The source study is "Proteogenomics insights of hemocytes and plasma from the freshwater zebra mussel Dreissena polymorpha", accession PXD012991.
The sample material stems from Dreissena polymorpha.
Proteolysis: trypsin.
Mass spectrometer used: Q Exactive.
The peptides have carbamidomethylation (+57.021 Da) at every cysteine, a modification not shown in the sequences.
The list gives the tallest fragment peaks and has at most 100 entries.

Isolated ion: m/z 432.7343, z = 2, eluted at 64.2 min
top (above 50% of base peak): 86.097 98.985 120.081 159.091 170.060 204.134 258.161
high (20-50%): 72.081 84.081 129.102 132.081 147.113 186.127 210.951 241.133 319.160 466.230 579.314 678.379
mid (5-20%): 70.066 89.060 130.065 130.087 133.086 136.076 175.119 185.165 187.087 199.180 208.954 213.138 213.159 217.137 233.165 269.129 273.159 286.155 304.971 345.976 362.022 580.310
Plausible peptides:
1. WVIFDGK (confidence 0.99)
Formula: C43H61N9O10
Calculated monoisotopic mass: 863.4541 Da
Precursor error: -0.1 ppm
Matched intensity: 60%
Bond coverage: 6 of 6
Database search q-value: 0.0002
Assigned peaks: y1 +K (147.11), y2 +G (204.13), y3 +D (319.16), y4 +F (466.23), y5 +I (579.31), y6 +V (678.38), b2 +WV (286.16), y1-18 (129.10), y1-17 (130.09), a2 (258.16), int VI-28 (185.17), int VI (213.16), imm(V) (72.08), imm(K-17) (84.08), imm(L/I) (86.10), imm(F) (120.08), imm(W) (159.09)